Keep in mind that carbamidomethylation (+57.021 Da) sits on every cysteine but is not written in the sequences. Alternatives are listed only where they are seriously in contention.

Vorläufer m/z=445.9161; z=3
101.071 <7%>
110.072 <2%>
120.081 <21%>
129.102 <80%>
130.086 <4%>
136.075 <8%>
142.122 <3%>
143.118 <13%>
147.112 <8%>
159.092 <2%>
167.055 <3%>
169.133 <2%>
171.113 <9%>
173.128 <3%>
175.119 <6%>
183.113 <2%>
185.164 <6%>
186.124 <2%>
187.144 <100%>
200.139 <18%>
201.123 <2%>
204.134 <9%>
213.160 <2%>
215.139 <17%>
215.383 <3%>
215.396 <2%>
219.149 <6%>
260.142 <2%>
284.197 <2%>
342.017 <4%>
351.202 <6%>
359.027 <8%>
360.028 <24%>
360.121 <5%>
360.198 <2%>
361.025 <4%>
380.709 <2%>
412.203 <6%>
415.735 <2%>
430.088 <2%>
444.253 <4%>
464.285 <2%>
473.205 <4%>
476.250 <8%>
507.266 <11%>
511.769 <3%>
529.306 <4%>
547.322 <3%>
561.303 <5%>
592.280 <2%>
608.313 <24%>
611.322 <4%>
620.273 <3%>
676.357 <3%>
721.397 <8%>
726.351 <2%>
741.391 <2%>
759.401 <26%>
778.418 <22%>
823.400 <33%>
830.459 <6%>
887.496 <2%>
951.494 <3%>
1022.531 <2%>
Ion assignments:
- 120.08: imm(F)
- 129.10: y1-H2O
- 130.09: y1-NH3
- 147.11: y1
- 186.12: y2-H2O
- 187.14: a2
- 204.13: y2
- 215.14: b2
- 284.20: internal-LVA
- 351.20: y3
- 360.12: internal-PDM(+15.99)
- 412.20: y7 2+
- 444.25: y8-CH4SO 2+
- 464.29: y4
- 473.21: internal-PDM(+15.99)L
- 476.25: y8 2+
- 511.77: y9 2+
- 529.31: y10-CH4SO 2+
- 547.32: y5-CH4SO
- 561.30: y10 2+
- 611.32: y5
- 620.27: internal-PDM(+15.99)LF
- 726.35: y6
- 759.40: y7-CH4SO
- 823.40: y7
- 887.50: y8-CH4SO
- 951.49: y8
- 1022.53: y9
Rank 1: TLVAKPDM(+15.99)LFGK
Certainty: firm, 99%
Mods: oxidation on M8
Chemical formula: C61H102N14O17S
Monoisotopic mass: 1334.7268 Da
Mass error: -0.3 ppm
Neutral mass: 1334.726 Da
Residues the ladder does not order: T1-L2

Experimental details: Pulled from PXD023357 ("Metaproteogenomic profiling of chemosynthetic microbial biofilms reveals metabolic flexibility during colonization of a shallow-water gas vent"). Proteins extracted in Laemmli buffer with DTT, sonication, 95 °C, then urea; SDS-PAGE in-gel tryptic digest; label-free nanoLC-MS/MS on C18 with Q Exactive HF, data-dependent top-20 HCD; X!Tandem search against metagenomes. Conditions of this sample: organism: microbial mat metagenome (Epsilon- and Gammaproteobacteria); material: filamentous microbial biofilm; setting: shallow-water marine gas vent, about 3 m depth; extract: total protein, Laemmli buffer and urea, in-gel trypsin digest; method: label-free nanoLC-MS/MS, C18, Q Exactive HF, data-dependent acquisition. Peptides were generated by digestion with trypsin.